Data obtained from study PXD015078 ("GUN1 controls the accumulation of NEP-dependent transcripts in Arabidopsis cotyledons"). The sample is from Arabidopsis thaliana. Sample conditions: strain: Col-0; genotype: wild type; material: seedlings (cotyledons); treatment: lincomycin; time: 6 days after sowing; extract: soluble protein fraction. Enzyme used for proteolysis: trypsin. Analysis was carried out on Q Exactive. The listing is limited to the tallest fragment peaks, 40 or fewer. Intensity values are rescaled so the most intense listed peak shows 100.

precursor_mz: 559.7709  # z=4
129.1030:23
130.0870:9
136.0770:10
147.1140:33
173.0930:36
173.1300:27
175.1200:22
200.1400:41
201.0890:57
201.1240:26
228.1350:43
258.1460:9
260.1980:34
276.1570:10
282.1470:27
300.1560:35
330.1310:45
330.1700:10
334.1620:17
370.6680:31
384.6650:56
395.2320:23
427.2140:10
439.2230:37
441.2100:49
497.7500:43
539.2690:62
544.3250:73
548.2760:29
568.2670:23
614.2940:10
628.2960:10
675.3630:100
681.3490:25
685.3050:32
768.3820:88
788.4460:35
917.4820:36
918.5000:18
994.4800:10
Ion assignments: 129.1030 [y1-H2O], 130.0870 [y1-NH3], 136.0770 [immonium Y], 147.1140 [y1], 173.0930 [AE-CO internal], 173.1300 [SL-CO internal], 201.0890 [AE internal], 201.1240 [SL internal], 258.1460 [y2-H2O], 276.1570 [y2], 330.1700 [SLE internal], 384.6650 [b6^2], 439.2230 [y3], 441.2100 [b7^2], 497.7500 [b8^2], 539.2690 [b9-H2O^2], 548.2760 [b9^2], 568.2670 [y4], 628.2960 [b10^2], 681.3490 [y5], 685.3050 [b11^2], 768.3820 [y6], 994.4800 [b8]
Sequence: RAENC(cam)HILTC(cam)NVSLEYEK
Certainty: 0.99
Precursor mass error: +5.9 ppm
Intensity explained: 54%
Cleavages seen: 12 of 17
Order not fixed by the main ion series: R1-H6